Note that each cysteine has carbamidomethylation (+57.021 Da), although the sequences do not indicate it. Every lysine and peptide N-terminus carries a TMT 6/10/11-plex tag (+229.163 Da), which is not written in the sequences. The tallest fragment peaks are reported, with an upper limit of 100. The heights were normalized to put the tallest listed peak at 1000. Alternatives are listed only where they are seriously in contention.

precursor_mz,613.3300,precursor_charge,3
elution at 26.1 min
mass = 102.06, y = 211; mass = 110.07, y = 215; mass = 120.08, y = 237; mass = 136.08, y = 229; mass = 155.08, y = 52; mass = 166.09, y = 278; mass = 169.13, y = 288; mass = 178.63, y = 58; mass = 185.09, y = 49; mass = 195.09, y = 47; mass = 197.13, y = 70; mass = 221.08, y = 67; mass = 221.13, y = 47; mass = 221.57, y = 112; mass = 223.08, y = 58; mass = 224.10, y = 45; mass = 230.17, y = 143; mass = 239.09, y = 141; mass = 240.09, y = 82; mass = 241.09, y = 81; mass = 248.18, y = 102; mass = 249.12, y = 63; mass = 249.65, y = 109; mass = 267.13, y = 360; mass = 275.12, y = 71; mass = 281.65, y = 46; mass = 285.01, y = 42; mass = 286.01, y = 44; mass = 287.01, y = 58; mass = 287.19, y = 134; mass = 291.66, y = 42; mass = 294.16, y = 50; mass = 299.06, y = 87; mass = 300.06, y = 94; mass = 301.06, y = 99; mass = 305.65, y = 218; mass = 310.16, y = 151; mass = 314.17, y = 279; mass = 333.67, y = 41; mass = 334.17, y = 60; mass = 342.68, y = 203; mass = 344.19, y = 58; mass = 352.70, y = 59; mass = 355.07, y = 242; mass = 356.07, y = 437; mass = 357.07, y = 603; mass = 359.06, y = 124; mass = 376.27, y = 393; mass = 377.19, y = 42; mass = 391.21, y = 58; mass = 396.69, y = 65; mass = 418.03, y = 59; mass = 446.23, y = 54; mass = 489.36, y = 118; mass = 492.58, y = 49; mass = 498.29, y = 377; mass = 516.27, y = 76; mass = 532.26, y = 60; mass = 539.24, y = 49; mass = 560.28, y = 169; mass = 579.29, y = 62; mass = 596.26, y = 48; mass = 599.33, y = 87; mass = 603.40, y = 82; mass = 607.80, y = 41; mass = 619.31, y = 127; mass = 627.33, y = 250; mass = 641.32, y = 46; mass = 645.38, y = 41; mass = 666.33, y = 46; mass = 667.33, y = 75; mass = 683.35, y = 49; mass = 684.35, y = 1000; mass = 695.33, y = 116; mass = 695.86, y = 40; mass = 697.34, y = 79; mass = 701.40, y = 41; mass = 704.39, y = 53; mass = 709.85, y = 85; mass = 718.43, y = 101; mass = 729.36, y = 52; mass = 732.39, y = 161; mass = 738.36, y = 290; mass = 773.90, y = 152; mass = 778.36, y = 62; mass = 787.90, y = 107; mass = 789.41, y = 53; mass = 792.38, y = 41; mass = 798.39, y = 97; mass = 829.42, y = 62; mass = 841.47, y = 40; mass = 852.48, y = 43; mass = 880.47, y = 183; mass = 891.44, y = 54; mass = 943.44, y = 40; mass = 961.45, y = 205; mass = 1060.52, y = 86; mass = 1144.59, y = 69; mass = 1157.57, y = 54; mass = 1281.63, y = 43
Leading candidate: AM[+15.9949]NGIGTTEDNLK - high, 90%
Elemental formula: C71[13C]8H134N18[15N]2O27S
Precursor error: +1.3 ppm
Protein: Rubrerythrin family protein (DQK91_17010, A0A6P1ZDZ5)
Protein positions: 58-70
Observed mass: 1836.968 Da
Order not fixed by the main ion series: A1-G4, T7-E9
Peak identities: y1 376.27; y2 489.36; y3 603.40; y4 718.43; b4 619.31; b5 732.39; b6 789.41; y4-NH3 701.40; b3-CH4SO 498.29; a5 704.39; immonium E 102.06; cleaved tag 230.17

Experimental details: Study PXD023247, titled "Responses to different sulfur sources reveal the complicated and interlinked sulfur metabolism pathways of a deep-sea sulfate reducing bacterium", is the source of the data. Taxonomy: Oceanidesulfovibrio marinus. Sample details: run type: fraction series; strain: CS1; material: cells. Digested with trypsin. Fragmentation by HCD; spectra measured on Q Exactive Plus.